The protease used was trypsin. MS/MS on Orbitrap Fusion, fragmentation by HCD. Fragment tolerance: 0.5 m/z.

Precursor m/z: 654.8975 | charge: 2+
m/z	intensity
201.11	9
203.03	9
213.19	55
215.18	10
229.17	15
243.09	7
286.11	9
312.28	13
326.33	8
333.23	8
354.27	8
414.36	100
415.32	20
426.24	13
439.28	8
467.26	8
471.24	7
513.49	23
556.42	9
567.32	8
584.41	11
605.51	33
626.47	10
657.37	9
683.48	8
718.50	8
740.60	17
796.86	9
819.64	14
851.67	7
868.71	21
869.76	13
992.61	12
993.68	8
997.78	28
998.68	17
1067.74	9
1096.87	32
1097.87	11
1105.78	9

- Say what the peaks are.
  414.36 y4
513.49 y5 +V
626.47 y6 +I
740.60 y7 +N
868.71 y8 +Q
997.78 y9 +E
1096.87 y10 +V
605.51 y11^2 +L
213.19 b2 +VL
312.28 b3 +V
683.48 b6 +EQN
992.61 b9 +IVP
851.67 y8-NH3
415.32 y4 M+1
869.76 y8 M+1
993.68 b9 M+1
998.68 y9 M+1
1097.87 y10 M+1

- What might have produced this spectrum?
  VLVEQNIVPGIK [confident]

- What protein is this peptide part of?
  Fructose-bisphosphate aldolase 1, chloroplastic (FBA1, Q9SJU4), residues 136 to 147 (other genes whose proteins hold it: 3).

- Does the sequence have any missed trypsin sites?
  Count: 0.

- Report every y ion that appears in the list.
  y4, y5, y6, y7, y8, y9, y10 and y11.

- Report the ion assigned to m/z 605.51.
  The peak at m/z 605.51 is the ion y11^2, which here means the last 11 residues (LVEQNIVPGIK), charge 2+.